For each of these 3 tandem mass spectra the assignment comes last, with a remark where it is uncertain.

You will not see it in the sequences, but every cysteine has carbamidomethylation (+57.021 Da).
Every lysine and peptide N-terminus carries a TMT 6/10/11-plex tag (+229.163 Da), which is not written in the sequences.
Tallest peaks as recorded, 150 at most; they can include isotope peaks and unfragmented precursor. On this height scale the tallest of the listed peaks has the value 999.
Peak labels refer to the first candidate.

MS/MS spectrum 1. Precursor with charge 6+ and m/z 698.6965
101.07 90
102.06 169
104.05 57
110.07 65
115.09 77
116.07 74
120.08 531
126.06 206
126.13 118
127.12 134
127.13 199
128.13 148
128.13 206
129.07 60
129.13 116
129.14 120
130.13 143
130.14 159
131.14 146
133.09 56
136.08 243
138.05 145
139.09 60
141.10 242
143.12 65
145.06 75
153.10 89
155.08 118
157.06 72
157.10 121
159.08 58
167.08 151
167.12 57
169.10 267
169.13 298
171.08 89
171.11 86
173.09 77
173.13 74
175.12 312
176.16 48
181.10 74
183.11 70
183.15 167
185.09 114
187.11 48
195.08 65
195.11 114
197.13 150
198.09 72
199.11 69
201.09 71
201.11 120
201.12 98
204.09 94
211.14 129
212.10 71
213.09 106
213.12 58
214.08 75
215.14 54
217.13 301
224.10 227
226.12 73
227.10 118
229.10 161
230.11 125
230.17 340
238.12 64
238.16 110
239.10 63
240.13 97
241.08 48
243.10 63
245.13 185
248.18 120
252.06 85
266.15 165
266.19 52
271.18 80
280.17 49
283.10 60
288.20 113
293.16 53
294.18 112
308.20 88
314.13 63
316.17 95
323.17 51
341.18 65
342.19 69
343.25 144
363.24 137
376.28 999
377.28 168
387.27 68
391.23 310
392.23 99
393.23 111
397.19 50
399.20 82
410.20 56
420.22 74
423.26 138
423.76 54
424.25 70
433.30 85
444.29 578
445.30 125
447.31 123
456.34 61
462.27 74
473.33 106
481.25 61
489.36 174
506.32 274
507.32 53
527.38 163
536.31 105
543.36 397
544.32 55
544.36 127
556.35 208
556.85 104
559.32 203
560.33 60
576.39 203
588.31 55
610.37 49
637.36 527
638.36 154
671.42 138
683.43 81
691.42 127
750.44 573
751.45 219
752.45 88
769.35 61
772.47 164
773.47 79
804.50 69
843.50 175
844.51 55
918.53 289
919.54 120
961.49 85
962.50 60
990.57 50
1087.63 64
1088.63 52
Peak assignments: nothing assigned
Putative IDs: unidentified

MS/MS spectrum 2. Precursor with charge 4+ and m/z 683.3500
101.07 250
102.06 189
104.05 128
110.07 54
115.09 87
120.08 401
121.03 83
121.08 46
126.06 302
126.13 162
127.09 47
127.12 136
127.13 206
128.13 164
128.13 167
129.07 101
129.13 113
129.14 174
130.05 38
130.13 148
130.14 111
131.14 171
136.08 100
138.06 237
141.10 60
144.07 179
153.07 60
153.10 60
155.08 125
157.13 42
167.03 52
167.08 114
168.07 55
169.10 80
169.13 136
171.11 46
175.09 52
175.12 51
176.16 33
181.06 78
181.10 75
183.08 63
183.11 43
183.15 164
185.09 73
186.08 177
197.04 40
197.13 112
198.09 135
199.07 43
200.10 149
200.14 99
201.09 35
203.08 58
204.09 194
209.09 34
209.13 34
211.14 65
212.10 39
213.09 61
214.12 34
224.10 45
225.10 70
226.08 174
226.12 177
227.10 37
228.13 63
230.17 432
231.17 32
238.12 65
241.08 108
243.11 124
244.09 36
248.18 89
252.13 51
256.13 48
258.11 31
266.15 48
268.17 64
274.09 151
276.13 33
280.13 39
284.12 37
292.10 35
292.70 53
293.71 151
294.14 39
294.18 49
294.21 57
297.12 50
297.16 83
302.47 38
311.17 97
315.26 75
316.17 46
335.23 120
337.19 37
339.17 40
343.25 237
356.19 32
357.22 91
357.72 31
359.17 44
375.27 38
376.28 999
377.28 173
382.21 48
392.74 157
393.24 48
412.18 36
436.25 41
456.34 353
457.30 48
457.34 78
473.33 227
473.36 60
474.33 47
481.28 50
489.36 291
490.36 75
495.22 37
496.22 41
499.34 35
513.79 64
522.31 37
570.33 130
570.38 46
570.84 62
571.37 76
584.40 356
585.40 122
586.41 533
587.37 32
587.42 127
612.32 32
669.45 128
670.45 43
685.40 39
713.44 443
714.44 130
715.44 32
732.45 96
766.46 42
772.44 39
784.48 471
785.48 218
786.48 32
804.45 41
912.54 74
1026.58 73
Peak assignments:
ion	m/z
y1	376.28
y2	489.36
y3	586.41
y3^2	293.71
b1	343.25
b2	456.34
b3	584.40
b4	713.44
b5	784.48
b6	912.54
b7	1026.58
y4-H3PO4	669.45
y4-H3PO4^2	335.23
y5-H3PO4^2	392.74
b5-H2O	766.46
a1	315.26
internal-LMA	316.17
internal-QNL	356.19
internal-NLM	359.17
immonium Q	101.07
immonium E	102.06
immonium M	104.05
intact tag	230.17
reporter ion	126.13
reporter ion	127.12
reporter ion	127.13
reporter ion	128.13
reporter ion	128.13
reporter ion	129.13
reporter ion	129.14
reporter ion	130.13
reporter ion	130.14
reporter ion	131.14
intact tag iso1	231.17
y3^2 iso1	294.21
y1 iso1	377.28
y5-H3PO4^2 iso1	393.24
b2 iso1	457.34
y2 iso1	490.36
b3 iso1	585.40
y3 iso1	587.42
y4-H3PO4 iso1	670.45
b4 iso1	714.44
b4 iso2	715.44
b5 iso1	785.48
b5 iso2	786.48
Putative IDs:
#1 ILQEAQNLMALT(ph)NVDT(ph)PLK (prob. 90%)
PTMs: phosphorylation on T12 and phosphorylation on T16 | Calculated monoisotopic mass: 2729.3882 Da | Mass error: -6.3 ppm | Organism: Homo sapiens

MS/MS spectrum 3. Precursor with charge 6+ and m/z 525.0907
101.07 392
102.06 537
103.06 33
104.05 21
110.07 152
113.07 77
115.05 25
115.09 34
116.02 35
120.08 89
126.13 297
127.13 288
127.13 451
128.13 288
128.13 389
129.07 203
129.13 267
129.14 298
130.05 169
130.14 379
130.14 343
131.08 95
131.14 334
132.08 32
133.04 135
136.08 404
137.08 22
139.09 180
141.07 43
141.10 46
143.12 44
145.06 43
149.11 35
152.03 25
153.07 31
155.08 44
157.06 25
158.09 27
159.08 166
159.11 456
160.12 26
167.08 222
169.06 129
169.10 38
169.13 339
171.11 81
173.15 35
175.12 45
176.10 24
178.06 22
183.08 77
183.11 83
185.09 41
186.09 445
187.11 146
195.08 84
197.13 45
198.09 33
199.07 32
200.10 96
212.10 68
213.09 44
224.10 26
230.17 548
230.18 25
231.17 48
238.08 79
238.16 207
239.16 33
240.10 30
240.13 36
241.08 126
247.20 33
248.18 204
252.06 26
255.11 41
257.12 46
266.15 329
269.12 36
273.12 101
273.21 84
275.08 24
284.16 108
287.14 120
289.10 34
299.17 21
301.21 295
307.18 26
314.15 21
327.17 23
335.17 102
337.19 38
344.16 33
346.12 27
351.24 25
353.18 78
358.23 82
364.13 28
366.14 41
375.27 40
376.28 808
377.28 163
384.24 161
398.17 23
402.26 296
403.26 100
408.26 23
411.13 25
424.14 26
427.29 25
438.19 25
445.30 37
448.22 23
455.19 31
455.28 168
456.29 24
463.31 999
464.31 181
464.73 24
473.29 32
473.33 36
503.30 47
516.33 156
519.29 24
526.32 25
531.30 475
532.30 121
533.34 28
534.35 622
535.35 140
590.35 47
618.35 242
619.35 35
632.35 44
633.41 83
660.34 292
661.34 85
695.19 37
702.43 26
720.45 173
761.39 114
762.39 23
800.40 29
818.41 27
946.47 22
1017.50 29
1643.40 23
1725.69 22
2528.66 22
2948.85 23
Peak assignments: nothing assigned
Putative IDs: no peptide assigned

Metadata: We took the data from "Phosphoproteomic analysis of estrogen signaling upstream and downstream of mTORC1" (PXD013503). The analysed material came from Homo sapiens. Which instrument? Q Exactive.